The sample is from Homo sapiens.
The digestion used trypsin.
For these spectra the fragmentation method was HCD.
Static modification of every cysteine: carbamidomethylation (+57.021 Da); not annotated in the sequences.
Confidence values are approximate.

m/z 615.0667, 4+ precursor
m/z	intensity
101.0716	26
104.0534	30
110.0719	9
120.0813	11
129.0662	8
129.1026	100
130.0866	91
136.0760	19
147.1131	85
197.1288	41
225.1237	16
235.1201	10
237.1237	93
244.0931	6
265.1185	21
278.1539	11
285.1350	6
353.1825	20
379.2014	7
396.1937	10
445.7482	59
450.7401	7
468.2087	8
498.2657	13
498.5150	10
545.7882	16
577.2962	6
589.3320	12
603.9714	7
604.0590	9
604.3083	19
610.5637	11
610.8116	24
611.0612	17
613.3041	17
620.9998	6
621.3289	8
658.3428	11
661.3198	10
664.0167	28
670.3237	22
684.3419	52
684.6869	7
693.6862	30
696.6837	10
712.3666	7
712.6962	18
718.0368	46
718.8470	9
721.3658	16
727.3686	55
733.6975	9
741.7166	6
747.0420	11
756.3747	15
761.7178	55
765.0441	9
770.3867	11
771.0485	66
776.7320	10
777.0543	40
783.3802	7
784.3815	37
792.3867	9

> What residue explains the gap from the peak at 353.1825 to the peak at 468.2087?
The separation is 115.0262, consistent with aspartate (D) at residue mass 115.0269.

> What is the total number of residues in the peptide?
20 amino acid residues.

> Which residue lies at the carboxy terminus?
K (lysine).

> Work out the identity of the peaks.
m/z 147.11: y1+
m/z 278.15: y2+
m/z 379.20: y3+
m/z 445.75: y7++
m/z 545.79: y9++
m/z 621.00: y15+++
m/z 664.02: y16+++
m/z 225.12: b2+
m/z 353.18: b3+
m/z 468.21: b4+
m/z 577.30: b9++
m/z 684.34: b11++
m/z 784.38: b13++
m/z 613.30: b15+++
m/z 693.69: b17+++
m/z 727.37: b18+++
m/z 771.05: b19+++
m/z 129.10: y1-H2O+
m/z 130.09: y1-NH3+
m/z 197.13: a2+
m/z 610.56: p-H2O++++
m/z 610.81: p-NH3++++
m/z 244.09: internal QD
m/z 101.07: Imm-Q
m/z 104.05: Imm-M
m/z 611.06: p-NH3++++ isotope
m/z 621.33: y15+++ isotope

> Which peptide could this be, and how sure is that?
  [Gln->pyro-Glu]-QLQDEMLRRVDAENRLQTMK (99%)